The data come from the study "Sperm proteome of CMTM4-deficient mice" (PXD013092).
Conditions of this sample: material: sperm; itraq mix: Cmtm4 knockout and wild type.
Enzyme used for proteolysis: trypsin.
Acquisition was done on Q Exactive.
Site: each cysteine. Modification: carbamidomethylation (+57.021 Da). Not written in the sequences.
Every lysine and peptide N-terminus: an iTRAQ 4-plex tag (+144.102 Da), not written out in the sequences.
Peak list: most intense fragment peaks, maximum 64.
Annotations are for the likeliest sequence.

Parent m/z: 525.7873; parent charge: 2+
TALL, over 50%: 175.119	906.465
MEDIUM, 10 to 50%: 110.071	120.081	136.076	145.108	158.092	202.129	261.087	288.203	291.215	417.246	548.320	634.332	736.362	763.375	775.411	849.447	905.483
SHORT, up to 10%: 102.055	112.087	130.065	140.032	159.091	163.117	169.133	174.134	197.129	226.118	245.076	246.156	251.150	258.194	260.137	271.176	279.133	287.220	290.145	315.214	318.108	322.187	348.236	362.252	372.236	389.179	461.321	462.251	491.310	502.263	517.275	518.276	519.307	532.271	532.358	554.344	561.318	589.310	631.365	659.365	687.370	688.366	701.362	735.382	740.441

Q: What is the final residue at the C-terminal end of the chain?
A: Arginine [R].

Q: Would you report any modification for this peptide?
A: None.

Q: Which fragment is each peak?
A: 175.12 is y1 +R, 288.20 is y2 +I, 417.25 is y3 +E, 532.27 is y4 +D, 736.36 is y6 +GF, 849.45 is y7 +L, 202.13 is b1 +G, 315.21 is b2 +L, 372.24 is b3 +G, 519.31 is b4 +F, 634.33 is b5 +D, 763.38 is b6 +E, 158.09 is y1-NH3, 271.18 is y2-NH3, 174.13 is a1, 287.22 is a2, 491.31 is a4, 735.38 is a6, 517.28 is precursor-NH3++, 245.08 is internal-DE, 102.06 is immonium E, 112.09 is immonium R-NH3, 120.08 is immonium F, 145.11 is cleaved tag

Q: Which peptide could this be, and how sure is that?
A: GLGFDEIR (99%)